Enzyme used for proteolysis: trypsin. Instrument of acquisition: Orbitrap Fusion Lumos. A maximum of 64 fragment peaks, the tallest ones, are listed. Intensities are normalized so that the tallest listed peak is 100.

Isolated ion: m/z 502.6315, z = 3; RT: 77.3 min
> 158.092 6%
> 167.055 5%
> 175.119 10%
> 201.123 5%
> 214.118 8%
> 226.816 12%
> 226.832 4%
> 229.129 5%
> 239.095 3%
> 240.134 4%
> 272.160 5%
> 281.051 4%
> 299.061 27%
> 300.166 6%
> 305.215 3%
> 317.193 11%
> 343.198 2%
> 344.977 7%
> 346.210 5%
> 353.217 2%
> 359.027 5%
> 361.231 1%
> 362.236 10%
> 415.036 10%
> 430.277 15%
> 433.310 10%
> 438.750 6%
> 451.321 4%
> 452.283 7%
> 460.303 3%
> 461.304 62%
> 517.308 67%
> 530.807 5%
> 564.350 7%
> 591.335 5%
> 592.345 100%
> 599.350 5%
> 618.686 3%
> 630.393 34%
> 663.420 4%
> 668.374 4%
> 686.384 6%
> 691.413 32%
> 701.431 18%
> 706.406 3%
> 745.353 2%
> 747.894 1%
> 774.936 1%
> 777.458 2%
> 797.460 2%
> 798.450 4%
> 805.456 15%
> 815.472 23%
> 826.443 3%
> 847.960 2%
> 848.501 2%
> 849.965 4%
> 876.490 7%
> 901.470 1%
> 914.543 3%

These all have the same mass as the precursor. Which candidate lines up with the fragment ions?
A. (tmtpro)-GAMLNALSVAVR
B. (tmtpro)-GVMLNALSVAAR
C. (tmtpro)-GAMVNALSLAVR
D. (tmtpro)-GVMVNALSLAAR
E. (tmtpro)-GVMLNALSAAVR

(D)

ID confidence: almost certain
Assignments: {"b3": 592.35, "y5": 517.31, "b2": 461.30, "y6": 630.39, "b4": 691.41, "y8": 815.47, "y7": 701.43, "b5": 805.46, "y4": 430.28, "y3": 317.19, "b1": 362.24, "a2": 433.31, "y1": 175.12, "VN internal": 214.12, "a3": 564.35, "b6": 876.49, "y3-17": 300.17, "y1-17": 158.09, "y2-17": 229.13, "LS internal": 201.12, "ALS internal": 272.16, "a4": 663.42, "y8-17": 798.45, "whole tag": 305.22, "y9": 914.54, "a5": 777.46, "y8-18": 797.46, "SLAA internal": 343.20, "a6": 848.50}